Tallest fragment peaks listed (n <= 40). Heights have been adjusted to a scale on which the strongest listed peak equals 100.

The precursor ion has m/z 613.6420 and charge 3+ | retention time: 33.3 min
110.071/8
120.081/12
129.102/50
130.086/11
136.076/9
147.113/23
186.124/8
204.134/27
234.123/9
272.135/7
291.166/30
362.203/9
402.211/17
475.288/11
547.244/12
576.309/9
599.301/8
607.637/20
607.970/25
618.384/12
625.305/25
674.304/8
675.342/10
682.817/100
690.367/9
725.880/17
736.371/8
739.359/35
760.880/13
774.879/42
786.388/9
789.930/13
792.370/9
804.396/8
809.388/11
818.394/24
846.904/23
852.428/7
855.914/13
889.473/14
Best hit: RDFIRDMISDDLASGK
Chance of being right: 99%
Also possible: none close
Modified residues: none
Elemental formula: C77H127N23O27S
Monoisotopic mass: 1837.8992 Da
Precursor error: +2.7 ppm
Intensity explained: 75%
Bonds covered: 9 of 15
Source protein: Glutamine--tRNA ligase (glnS, B2UNE7)
Location: 9-24
Observed mass: 1837.904 Da
Fragment matches: 120.081 is immonium F, 129.102 is y1-H2O, 130.086 is y1-NH3, 147.113 is y1, 186.124 is y2-H2O, 204.134 is y2, 272.135 is b2, 291.166 is y3, 362.203 is y4, 402.211 is b6(2+), 475.288 is y5, 607.637 is prec-H2O(3+), 607.970 is prec-NH3(3+), 625.305 is b10(2+), 674.304 is b11-NH3(2+), 682.817 is b11(2+), 739.359 is b12(2+), 774.879 is b13(2+), 786.388 is b6-NH3, 792.370 is y8, 809.388 is b14-H2O(2+), 818.394 is b14(2+), 846.904 is b15(2+)
Apparently also in the isolation window: NFKAEVYVLTKEEGGR/3 at m/z 613.99, with 547.244 is y5, 675.342 is y6, 852.428 is b7, 889.473 is y8

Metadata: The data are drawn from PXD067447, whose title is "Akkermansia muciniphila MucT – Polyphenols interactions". Sample from Akkermansia muciniphila ATCC BAA-835. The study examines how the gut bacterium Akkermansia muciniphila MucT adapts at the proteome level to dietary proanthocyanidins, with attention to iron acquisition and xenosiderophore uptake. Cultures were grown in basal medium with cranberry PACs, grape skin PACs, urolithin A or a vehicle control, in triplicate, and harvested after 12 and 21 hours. Digested with trypsin. Run on Orbitrap Exploris 480, fragmented with HCD.